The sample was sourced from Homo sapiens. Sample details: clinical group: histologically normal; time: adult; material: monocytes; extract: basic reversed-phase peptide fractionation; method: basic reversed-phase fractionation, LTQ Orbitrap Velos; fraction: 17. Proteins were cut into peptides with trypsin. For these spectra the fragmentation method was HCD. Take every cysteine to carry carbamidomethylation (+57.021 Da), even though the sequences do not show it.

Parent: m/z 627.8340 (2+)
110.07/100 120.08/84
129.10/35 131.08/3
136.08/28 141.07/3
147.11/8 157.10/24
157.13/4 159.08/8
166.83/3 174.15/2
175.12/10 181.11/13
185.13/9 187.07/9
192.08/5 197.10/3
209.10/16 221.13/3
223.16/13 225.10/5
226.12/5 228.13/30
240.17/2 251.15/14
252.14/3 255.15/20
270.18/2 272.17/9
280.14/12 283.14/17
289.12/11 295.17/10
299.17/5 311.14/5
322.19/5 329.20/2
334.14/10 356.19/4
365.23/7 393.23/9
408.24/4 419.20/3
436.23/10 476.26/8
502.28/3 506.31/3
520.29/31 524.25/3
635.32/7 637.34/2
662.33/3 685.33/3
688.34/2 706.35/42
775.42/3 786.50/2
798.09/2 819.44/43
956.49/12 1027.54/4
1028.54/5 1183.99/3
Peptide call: [Carbamyl]-IAAHLADFTPR [99%]
Modified residues: carbamylation on the N-terminus
Molecular formula: C56H87N17O16
Theoretical neutral mass: 1253.6517 Da
Error: +1.4 ppm
Protein: DnaJ homolog subfamily C member 13 (DNAJC13, O75165)
Protein positions: 1215-1225
Identified fragments: y1 at 175.12, y2 at 272.17, y4 at 520.29, y5 at 635.32, y6 at 706.35, y7 at 819.44, y8 at 956.49, y9 at 1027.54, b1 at 157.10, b2 at 228.13, b3 at 299.17, b4 at 436.23, y2-NH3 at 255.15, y3-NH3 at 356.19, y4-H2O at 502.28, y6-H2O at 688.34, a1 at 129.10, a4 at 408.24, int LA-CO at 157.13, int AD-CO at 159.08, int AH-CO at 181.11, int LA at 185.13, int AD at 187.07, int AH at 209.10, int HL-CO at 223.16, int HL at 251.15, int AAH at 280.14, int AHL at 322.19, int ADF at 334.14, int AAHL at 393.23, imm. H at 110.07, imm. F at 120.08